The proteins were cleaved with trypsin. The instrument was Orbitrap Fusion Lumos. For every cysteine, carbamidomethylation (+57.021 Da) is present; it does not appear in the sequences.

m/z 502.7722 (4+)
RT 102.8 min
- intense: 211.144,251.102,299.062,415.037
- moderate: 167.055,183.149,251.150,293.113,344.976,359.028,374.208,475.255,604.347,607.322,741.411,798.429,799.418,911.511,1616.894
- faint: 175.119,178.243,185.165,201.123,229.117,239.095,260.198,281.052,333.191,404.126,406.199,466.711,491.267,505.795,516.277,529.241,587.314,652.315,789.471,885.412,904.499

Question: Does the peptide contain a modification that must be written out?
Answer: Negative.

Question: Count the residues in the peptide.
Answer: Length: 17 residues.

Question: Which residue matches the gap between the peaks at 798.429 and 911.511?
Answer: The gap equals 113.082 and corresponds to leucine or isoleucine (L/I), which has a residue mass of 113.084.

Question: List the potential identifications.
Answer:
- DYIHIQDLVLGHLCALK (very strong, 99%)

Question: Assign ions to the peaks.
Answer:
  251.10 a2
  260.20 y2
  491.27 y4
  505.80 y9(2+)
  529.24 b4
  604.35 y5
  741.41 y6
  798.43 y7
  885.41 b7
  911.51 y8
  1616.89 y14

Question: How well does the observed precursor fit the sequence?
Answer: Taking 502.7726 as the calculated m/z, the error equals -0.7 ppm.

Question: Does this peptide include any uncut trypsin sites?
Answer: None present.